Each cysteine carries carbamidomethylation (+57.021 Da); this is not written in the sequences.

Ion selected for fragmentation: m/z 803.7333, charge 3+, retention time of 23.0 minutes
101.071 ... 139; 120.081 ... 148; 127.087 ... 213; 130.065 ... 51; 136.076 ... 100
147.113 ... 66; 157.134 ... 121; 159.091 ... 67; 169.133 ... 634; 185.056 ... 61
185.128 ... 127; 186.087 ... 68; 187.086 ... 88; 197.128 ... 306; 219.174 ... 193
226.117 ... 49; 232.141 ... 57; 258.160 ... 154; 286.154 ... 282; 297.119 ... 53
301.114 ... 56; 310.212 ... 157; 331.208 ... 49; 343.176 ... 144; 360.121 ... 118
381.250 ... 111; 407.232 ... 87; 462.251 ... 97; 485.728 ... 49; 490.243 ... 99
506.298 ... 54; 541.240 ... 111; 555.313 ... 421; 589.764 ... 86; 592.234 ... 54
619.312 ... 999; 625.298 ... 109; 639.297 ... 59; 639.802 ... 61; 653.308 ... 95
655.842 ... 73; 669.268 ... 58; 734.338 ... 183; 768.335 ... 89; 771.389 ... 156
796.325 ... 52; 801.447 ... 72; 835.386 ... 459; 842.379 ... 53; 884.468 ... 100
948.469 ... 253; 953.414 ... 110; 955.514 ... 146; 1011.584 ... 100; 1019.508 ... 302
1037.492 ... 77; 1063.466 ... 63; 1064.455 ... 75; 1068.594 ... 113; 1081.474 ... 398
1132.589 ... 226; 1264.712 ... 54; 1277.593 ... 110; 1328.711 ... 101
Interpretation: VWGFYDGQQPVLAITDPDM[+15.9949]IK
Reliability: confident, 99%
Formula: C111H165N25O33S
Calculated monoisotopic mass: 2408.1722 Da
Share of listed intensity explained: 81%
From protein: Cytochrome P450 3A4 (CYP3A4, P08684)
Neutral mass: 2408.178 Da
Marked peaks:
| m/z | ion |
|---|---|
| 101.071 | imm Q |
| 120.081 | imm F |
| 136.076 | imm Y |
| 147.113 | y1 |
| 157.134 | int. LA-CO |
| 159.091 | imm W |
| 169.133 | int. PV-CO |
| 185.128 | int. LA |
| 186.087 | int. GQ |
| 197.128 | int. PV |
| 226.117 | int. QP |
| 258.160 | a2 |
| 286.154 | b2 |
| 301.114 | int. DGQ |
| 310.212 | int. PVL |
| 343.176 | b3 |
| 360.121 | int. PDM[+15.9949] |
| 381.250 | int. PVLA |
| 407.232 | y3 |
| 462.251 | a4 |
| 490.243 | b4 |
| 555.313 | y5-CH4SO |
| 619.312 | y5 |
| 653.308 | b5 |
| 734.338 | y6 |
| 768.335 | b6 |
| 771.389 | y7-CH4SO |
| 835.386 | y7 |
| 884.468 | y8-CH4SO |
| 948.469 | y8 |
| 953.414 | b8 |
| 955.514 | y9-CH4SO |
| 1019.508 | y9 |
| 1063.466 | b9-H2O |
| 1064.455 | b9-NH3 |
| 1068.594 | y10-CH4SO |
| 1081.474 | b9 |
| 1132.589 | y10 |
| 1264.712 | y12-CH4SO |
| 1277.593 | b11 |
| 1328.711 | y12 |

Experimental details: Source organism: Homo sapiens. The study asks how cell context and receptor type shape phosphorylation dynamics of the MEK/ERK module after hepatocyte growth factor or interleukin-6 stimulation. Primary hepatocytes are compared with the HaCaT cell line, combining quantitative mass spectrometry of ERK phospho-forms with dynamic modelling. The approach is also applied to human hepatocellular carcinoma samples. Digestion protease: trypsin. Fragmentation method: HCD.